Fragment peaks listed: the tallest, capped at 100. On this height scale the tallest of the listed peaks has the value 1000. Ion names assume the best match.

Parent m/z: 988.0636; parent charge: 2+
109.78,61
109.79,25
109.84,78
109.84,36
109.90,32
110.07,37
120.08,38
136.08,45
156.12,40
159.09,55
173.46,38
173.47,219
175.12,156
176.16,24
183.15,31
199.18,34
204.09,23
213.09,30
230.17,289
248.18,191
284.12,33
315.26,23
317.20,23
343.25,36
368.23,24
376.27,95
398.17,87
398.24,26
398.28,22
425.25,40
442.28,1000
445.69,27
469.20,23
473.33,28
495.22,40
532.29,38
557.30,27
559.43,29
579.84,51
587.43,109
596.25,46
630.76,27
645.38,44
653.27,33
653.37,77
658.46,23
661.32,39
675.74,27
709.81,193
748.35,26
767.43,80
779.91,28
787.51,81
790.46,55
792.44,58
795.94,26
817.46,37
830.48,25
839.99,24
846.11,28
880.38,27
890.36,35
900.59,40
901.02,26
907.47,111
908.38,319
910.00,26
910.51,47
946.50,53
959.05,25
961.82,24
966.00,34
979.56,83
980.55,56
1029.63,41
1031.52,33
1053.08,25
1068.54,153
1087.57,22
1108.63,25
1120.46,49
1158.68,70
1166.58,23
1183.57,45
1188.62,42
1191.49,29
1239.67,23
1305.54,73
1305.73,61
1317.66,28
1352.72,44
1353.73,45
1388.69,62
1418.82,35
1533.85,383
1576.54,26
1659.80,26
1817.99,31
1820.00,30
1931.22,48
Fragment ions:
* 175.12 = y1 +R
* 442.28 = y4 +GPI
* 557.30 = y5 +D
* 817.46 = y7 +FL
* 946.50 = y8 +E
* 1188.62 = y10 +IE
* 1317.66 = y11 +E
* 1388.69 = y12 +A
* 587.43 = b1 +[TMT6plex]-K[TMT6plex]
* 658.46 = b2 +A
* 787.51 = b3 +E
* 900.59 = b4 +I
* 1029.63 = b5 +E
* 1158.68 = b6 +E
* 579.84 = b6(2+)
* 1305.73 = b7 +F
* 653.37 = b7(2+)
* 1418.82 = b8 +L
* 1533.85 = b9 +D
* 767.43 = b9(2+)
* 795.94 = b10(2+) +G
* 901.02 = b12(2+) +PI
* 368.23 = y3-17
* 425.25 = y4-17
* 559.43 = a1
* 979.56 = precursor-17(2+)
* 120.08 = immonium F
* 230.17 = whole tag
Top hit: [TMT6plex]-K[TMT6plex]AEIEEFLDGPIR
P(correct): 99%
Calculated mass: 1974.1192 Da
Precursor mass error: -3.3 ppm
Backbone bonds with an ion: 11 of 12
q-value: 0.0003
From protein: Nucleoporin NUP170 (NUP170, G0S7B6)
Position in protein: 1136-1148
Neutral mass: 1974.113 Da
Order not fixed by the main ion series: P11-I12

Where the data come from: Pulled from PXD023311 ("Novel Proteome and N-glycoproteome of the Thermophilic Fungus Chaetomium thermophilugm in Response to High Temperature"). The sample material stems from Thermochaetoides thermophila. Recorded for this sample: strain: CGMCC 3.17990; material: mycelium; medium: CCM medium; time: 3 days growth; temperature: 30, 50 and 55 °C mixed in one TMT set; fraction: 17. The protein sample was treated with trypsin for digestion. The instrument in this experiment was Q Exactive Plus; ions were fragmented by HCD.